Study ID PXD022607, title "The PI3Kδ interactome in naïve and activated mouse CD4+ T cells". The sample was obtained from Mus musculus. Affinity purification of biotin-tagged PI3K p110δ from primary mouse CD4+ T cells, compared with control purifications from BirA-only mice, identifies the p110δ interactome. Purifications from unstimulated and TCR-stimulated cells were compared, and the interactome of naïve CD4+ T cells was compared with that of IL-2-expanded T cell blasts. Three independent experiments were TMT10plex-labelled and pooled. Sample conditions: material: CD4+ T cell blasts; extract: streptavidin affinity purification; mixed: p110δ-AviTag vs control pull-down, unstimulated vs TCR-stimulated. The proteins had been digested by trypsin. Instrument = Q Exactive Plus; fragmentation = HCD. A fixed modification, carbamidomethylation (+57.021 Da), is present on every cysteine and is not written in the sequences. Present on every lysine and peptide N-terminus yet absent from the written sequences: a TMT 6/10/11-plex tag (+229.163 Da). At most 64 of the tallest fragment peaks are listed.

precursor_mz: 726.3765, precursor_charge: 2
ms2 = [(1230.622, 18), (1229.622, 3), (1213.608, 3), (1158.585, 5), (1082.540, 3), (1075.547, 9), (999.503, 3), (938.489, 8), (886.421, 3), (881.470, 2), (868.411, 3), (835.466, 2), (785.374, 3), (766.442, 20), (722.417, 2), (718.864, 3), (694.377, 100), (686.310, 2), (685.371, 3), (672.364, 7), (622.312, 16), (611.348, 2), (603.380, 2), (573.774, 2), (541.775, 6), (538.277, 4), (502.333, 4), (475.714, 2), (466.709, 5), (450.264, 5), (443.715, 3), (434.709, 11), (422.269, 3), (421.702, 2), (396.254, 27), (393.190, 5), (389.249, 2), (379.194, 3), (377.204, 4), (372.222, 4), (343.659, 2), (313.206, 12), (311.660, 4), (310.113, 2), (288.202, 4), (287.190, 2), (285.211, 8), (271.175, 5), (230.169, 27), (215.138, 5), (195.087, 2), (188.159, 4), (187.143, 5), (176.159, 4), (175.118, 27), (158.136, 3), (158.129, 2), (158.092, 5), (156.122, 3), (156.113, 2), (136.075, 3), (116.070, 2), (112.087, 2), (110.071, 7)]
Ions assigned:
694.38	parent-CH4SO 2+
175.12	y1
230.17	cleaved tag
766.44	y6
622.31	b4-CH4SO
1075.55	y9
938.49	y8
110.07	H immonium
271.18	y2-NH3
158.09	y1-NH3
450.26	b2-CH4SO
466.71	b6-H2O 2+
377.20	b1
288.20	y2
372.22	y3-NH3
502.33	y4
538.28	y9 2+
785.37	b5-CH4SO
886.42	b6-CH4SO
999.50	b7-CH4SO
136.08	Y immonium
112.09	R-NH3 immonium
475.71	b6 2+
881.47	y7
686.31	b4
389.25	y3
573.77	b8-H2O 2+
603.38	y5
310.11	internal HGD
Leading candidate: M(+15.99)HGDYTLTLR
Match probability: 99%
Other possibilities: nothing close
Modifications: oxidation on M1; Monoisotopic mass: 1450.7441 Da; Mass error: -3.9 ppm; Intensity explained: 62%; Bond coverage: 9 of 9; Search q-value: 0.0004; From protein: Phosphatidylinositol 3-kinase regulatory subunit alpha (Pik3r1, P26450); Residues: 364-373; Measured neutral mass: 1450.738 Da; Residues whose order the peaks leave open: none